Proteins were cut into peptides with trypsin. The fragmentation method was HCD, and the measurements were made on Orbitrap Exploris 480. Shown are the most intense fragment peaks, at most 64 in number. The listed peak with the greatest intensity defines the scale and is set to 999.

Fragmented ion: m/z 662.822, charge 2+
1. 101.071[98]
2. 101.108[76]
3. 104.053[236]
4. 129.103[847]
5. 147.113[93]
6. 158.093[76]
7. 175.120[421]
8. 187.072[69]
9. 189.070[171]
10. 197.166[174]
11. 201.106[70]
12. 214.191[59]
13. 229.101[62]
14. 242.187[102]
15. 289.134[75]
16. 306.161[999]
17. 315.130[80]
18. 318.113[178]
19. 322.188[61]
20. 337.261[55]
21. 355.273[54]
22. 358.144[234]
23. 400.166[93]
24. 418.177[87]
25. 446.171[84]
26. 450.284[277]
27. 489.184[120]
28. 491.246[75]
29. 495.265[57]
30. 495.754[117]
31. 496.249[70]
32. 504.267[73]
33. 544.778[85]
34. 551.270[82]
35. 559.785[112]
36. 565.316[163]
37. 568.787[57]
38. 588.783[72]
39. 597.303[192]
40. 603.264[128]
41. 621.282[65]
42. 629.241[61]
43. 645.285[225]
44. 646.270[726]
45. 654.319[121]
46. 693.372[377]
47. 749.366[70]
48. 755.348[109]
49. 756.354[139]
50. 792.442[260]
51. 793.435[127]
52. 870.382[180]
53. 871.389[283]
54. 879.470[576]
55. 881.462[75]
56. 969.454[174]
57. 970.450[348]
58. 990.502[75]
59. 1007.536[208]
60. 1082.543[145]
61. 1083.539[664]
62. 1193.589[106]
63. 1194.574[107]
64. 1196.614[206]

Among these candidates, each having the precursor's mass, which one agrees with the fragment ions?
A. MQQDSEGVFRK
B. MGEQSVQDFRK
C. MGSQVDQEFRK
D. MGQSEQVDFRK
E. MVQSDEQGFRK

Select B (MGEQSVQDFRK).

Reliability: 99%
Fragment ions: 101.071 immonium Q | 101.108 immonium K | 104.053 immonium M | 129.103 y1-H2O | 147.113 y1 | 189.070 b2 | 315.130 int. GEQ | 318.113 b3 | 418.177 a4 | 446.171 b4 | 450.284 y3 | 495.265 y8-H2O++ | 495.754 y8-NH3++ | 504.267 y8++ | 559.785 y9-H2O++ | 565.316 y4 | 568.787 y9++ | 588.783 y10-NH3++ | 597.303 y10++ | 654.319 precursor-NH3++ | 693.372 y5 | 792.442 y6 | 879.470 y7 | 990.502 y8-NH3 | 1007.536 y8 | 1193.589 y10